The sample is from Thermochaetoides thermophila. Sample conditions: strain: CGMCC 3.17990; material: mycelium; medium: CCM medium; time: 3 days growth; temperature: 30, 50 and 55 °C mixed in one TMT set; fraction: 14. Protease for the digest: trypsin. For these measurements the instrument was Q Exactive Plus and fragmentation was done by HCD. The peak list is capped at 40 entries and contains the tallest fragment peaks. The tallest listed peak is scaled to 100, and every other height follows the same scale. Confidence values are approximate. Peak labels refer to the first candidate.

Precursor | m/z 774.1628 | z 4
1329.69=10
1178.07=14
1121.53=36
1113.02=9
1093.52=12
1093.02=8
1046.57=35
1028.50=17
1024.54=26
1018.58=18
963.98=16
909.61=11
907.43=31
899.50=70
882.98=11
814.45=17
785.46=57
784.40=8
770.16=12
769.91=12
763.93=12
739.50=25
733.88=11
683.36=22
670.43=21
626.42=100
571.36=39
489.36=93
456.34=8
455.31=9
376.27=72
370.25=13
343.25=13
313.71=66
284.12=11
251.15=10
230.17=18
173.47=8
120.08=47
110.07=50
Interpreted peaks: 376.27 -> y1 +K[TMT6plex]; 489.36 -> y2 +L; 626.42 -> y3 +H; 313.71 -> y3++; 739.50 -> y4 +I; 370.25 -> y4++; 909.61 -> y6 +GL; 455.31 -> y6++; 763.93 -> y11++; 814.45 -> y12++ +T; 882.98 -> y13++ +H; 1024.54 -> y16++ +PAD; 683.36 -> y16+++; 343.25 -> b1 +[TMT6plex]-I; 456.34 -> b2 +L; 571.36 -> b3 +D; 670.43 -> b4 +V; 785.46 -> b5 +D; 899.50 -> b6 +N; 1046.57 -> b7 +F; 1329.69 -> b10 +PAD; 733.88 -> b11++ +H; 784.40 -> b12++ +T; 907.43 -> b14++ +MD; 963.98 -> b15++ +L; 1028.50 -> b16++ +E; 1093.02 -> b17++ +E; 1121.53 -> b18++ +G; 1178.07 -> b19++ +L; 1113.02 -> b18-NH3++; 1018.58 -> a7; 769.91 -> parent-NH3++++; 251.15 -> internal IH; 284.12 -> internal PAD; 110.07 -> Imm-H; 120.08 -> Imm-F; 230.17 -> whole tag; 770.16 -> parent-NH3++++ isotope; 1093.52 -> b17++ isotope
Peptide: [TMT6plex]-ILDVDNFPADHTMDLEEGLIHLK[TMT6plex]
Certainty: 99%
Other possibilities: none found
Modified residues: a TMT 6/10/11-plex tag on the N-terminus and a TMT 6/10/11-plex tag on K23 | Molecular formula: C133[13C]8H223N31[15N]2O42S | Monoisotopic mass: 3092.6258 Da | Bond coverage: 19 of 22